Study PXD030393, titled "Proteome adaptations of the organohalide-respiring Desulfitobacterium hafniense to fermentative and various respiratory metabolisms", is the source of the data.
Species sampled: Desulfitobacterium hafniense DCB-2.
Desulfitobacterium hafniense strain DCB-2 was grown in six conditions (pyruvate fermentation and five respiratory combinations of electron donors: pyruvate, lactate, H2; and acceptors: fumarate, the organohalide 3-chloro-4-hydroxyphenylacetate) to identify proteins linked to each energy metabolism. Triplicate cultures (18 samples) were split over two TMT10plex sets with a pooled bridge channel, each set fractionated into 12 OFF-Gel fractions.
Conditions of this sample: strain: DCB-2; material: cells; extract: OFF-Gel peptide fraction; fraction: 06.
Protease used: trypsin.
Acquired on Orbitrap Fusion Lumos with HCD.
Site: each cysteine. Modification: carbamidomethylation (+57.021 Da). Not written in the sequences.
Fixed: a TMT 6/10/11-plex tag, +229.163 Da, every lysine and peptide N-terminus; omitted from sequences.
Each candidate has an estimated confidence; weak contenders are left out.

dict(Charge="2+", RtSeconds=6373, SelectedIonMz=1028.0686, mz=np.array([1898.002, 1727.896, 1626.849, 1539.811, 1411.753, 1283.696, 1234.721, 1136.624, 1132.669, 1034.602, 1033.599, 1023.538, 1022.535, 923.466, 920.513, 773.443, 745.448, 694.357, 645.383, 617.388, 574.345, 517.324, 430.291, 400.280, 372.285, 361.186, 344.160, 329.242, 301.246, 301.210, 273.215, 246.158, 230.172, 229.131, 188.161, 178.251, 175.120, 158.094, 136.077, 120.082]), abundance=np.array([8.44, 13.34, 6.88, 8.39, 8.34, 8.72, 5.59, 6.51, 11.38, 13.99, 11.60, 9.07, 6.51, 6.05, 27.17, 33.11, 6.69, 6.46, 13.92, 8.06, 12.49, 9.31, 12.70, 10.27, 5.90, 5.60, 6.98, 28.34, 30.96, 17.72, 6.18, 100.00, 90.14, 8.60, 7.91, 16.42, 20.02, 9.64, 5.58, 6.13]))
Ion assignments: [(120.082, "imm F"), (136.077, "imm Y"), (158.094, "y1-NH3+"), (175.120, "y1+"), (229.131, "y2-NH3+"), (230.172, "tag ion"), (246.158, "y2+"), (301.246, "a1+"), (329.242, "b1+"), (344.160, "y3-NH3+"), (361.186, "y3+"), (430.291, "b2+"), (517.324, "b3+"), (574.345, "b4+"), (617.388, "a5+"), (645.383, "b5+"), (694.357, "y6+"), (745.448, "a6+"), (773.443, "b6+"), (920.513, "b7+"), (923.466, "y8+"), (1022.535, "y9+"), (1033.599, "b8+"), (1034.602, "b8+ isotope"), (1132.669, "b9+")]
Possible sequences:
#1 VTSGAQFIVTQLGYDAR - confident, 99%
Modified residues: only the fixed ones; Elemental formula: C89[13C]4H148N23[15N]O28; Bond coverage: 13 of 16; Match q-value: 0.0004; Taxon: Desulfitobacterium hafniense; Measured neutral mass: 2054.123 Da; Residues whose order the peaks leave open: T10-Q11, L12-Y14